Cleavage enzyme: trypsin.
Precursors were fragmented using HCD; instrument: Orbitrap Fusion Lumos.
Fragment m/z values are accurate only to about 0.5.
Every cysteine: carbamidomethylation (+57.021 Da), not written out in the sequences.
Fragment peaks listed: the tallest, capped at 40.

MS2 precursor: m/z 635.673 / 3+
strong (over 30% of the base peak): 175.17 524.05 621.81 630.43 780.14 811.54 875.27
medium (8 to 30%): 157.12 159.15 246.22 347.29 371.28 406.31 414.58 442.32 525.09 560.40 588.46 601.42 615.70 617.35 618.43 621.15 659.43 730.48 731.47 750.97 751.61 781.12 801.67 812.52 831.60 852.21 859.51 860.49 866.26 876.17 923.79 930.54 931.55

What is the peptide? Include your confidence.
{"RFTPVEEAFPLRDTAR": 0.99}

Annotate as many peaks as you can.
157.12: y1-H2O
175.17: y1
246.22: y2
347.29: y3
524.05: y9++
601.42: b5
618.43: y5
730.48: b6
731.47: y6
750.97: y13++
780.14: b13++
801.67: y14++
811.54: y7-NH3
812.52: y7-NH3 isotope
859.51: b7
860.49: b7 isotope
866.26: b15++ or y15-H2O++
875.27: y15++
930.54: b8
931.55: b8 isotope

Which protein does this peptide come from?
G domain-containing protein (Tb11.03.0660, Q387K3), residues 49 to 64.